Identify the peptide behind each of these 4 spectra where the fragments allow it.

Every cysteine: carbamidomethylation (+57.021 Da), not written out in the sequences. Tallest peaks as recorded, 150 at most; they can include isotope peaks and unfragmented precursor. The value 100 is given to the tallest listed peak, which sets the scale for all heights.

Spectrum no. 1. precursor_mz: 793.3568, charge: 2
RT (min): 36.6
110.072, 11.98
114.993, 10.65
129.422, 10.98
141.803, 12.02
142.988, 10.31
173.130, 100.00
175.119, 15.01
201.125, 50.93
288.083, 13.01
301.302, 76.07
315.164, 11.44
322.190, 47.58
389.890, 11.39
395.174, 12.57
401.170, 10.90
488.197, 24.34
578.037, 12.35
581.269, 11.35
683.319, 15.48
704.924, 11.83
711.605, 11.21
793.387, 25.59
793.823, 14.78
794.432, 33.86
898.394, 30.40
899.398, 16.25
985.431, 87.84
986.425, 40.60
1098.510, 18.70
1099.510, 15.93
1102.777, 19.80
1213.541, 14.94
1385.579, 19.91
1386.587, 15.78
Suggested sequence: SLGDDISSETSGDFR, 99%
Chemical formula: C64H100N18O29
Source protein: Annexin A3 (ANXA3, P12429)
Measured neutral mass: 1584.699 Da
Peak identities:
173.130: a2
175.119: y1
201.125: b2
288.083: int. GDD
322.190: y2
401.170: int. LGDD
488.197: b5
581.269: y5
898.394: y8
899.398: y8 M+1
985.431: y9
1098.510: y10
1099.510: y10 M+1
1213.541: y11
1385.579: y13
1386.587: y13 M+1

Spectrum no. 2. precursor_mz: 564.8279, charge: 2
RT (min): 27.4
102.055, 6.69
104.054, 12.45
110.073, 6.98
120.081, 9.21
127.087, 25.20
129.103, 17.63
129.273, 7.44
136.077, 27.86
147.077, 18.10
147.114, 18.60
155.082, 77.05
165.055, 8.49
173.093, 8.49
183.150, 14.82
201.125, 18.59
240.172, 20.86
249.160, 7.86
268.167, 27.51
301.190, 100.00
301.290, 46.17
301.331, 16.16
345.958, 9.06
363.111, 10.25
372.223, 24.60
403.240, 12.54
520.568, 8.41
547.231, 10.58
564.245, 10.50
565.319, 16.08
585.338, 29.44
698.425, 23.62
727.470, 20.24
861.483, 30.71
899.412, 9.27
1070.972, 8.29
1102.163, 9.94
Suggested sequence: GPIYLGGVAPGK, 99%
Chemical formula: C53H85N13O14
Source protein: Laminin subunit alpha-4 (LAMA4, Q16363)
Measured neutral mass: 1127.641 Da
Peak identities:
127.087: a2
129.103: y1-H2O
136.077: imm. Y
147.114: y1
155.082: b2
240.172: a3
268.167: b3
301.190: y3
372.223: y4
585.338: y7
698.425: y8
861.483: y9

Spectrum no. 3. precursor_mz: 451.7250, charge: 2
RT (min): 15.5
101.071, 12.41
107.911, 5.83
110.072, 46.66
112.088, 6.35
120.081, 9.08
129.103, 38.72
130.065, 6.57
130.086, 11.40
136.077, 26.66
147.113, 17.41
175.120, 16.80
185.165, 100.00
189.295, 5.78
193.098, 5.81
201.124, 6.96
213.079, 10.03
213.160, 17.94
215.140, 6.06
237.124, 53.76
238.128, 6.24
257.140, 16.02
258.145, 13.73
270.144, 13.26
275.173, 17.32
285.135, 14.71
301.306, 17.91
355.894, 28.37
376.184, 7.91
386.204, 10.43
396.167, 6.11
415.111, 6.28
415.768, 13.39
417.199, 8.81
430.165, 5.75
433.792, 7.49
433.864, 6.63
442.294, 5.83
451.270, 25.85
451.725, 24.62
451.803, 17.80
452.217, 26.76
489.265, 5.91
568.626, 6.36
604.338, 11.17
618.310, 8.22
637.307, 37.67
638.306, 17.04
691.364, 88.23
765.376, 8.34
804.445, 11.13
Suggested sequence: HFELGGDK, 90%
Chemical formula: C40H59N11O13
Measured neutral mass: 901.435 Da
Peak identities:
110.072: imm. H
120.081: imm. F
129.103: y1-H2O
130.086: y1-NH3
147.113: y1
257.140: a2
285.135: b2
376.184: y4
396.167: b3-H2O
451.725: parent(2+)
489.265: y5
618.310: y6
765.376: y7

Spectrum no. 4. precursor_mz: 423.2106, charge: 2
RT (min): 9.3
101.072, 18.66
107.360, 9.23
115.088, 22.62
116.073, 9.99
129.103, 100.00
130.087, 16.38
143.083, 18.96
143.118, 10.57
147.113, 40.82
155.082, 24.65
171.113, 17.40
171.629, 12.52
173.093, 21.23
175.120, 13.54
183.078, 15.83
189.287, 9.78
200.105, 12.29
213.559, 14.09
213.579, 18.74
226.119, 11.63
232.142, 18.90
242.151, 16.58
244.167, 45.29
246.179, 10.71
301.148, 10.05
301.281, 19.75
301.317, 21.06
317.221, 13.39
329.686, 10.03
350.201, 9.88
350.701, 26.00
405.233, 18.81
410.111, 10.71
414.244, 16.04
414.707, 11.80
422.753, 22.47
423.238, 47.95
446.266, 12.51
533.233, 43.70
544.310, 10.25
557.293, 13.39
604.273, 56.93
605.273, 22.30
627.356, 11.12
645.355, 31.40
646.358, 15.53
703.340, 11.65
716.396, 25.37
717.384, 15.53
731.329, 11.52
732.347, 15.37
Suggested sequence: AAVAGEDGR, 70% / another sequence or form, 30%
Measured neutral mass: 844.407 Da
Peak identities:
115.088: a2
143.083: b2
175.120: y1
232.142: y2
242.151: b3
533.233: y5
604.273: y6
605.273: y6 M+1
703.340: y7

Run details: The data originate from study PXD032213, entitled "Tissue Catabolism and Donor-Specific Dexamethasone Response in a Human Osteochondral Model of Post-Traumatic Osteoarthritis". Sample species: Homo sapiens. The protein sample was treated with trypsin for digestion. Note that the data were acquired on Q Exactive HF-X with HCD fragmentation.